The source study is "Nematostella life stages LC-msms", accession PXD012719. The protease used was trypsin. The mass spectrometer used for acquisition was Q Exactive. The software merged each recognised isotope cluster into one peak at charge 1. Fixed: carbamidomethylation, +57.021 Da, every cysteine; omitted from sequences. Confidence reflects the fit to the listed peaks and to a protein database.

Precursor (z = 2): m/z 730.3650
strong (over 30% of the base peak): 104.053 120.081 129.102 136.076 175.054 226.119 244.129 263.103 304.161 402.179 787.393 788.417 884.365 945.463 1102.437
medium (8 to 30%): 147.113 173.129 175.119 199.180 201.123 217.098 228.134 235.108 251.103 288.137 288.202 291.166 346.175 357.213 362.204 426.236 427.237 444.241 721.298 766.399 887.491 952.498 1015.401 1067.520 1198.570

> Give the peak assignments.
m/z 175.12: y1
m/z 304.16: y2
m/z 787.39: y7
m/z 945.46: y9
m/z 175.05: b1
m/z 288.14: b2
m/z 402.18: b3
m/z 226.12: internal APG
m/z 104.05: imm(M)

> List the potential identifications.
[Carbamyl]-MINLSAPGTIDER (confidence 0.90)

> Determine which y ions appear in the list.
y1, y2, y7 and y9.

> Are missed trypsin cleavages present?
None were missed.